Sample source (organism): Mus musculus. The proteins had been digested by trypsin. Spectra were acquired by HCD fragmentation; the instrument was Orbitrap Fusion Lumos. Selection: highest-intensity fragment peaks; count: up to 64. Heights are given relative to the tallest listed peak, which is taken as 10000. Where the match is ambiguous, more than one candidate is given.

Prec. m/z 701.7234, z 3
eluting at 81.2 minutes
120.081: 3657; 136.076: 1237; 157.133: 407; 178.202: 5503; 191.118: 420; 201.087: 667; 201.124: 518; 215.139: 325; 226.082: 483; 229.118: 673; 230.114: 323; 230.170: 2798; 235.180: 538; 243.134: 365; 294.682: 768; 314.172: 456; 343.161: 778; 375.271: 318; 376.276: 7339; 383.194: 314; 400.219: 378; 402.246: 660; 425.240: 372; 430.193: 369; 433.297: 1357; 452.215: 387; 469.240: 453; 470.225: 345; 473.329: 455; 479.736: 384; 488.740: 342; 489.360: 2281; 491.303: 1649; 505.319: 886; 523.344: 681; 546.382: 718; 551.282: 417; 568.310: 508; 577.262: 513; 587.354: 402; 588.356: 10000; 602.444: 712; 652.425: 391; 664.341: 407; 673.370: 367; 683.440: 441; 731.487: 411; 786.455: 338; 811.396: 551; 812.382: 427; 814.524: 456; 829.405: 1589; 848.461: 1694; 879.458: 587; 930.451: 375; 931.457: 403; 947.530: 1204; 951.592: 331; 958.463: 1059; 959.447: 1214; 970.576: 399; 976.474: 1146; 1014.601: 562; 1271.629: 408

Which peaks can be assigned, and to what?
{"588.356": "y_3", "376.276": "y_1", "120.081": "immonium F", "230.170": "intact tag", "491.303": "y_2", "829.405": "b_8", "959.447": "b_9-NH3", "976.474": "b_9", "958.463": "b_9-H2O", "343.161": "int. VEN", "294.682": "y_3++", "229.118": "int. VE", "201.087": "int. AE", "1014.601": "y_7", "811.396": "b_8-H2O", "201.124": "int. VE-CO", "568.310": "b_6-H2O", "814.524": "y_5", "314.172": "int. IAE", "469.240": "b_5-H2O", "812.382": "b_8-NH3", "1271.629": "b_12-H2O", "400.219": "b_4", "430.193": "int. SVEN", "243.134": "int. EL", "470.225": "b_5-NH3", "215.139": "int. EL-CO", "230.114": "b_2", "383.194": "b_4-NH3"}

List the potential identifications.
QTAVSVENFIAELLPDK(+229.16)
Match probability: 99%

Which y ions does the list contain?
y1, y2, y3, y5 and y7.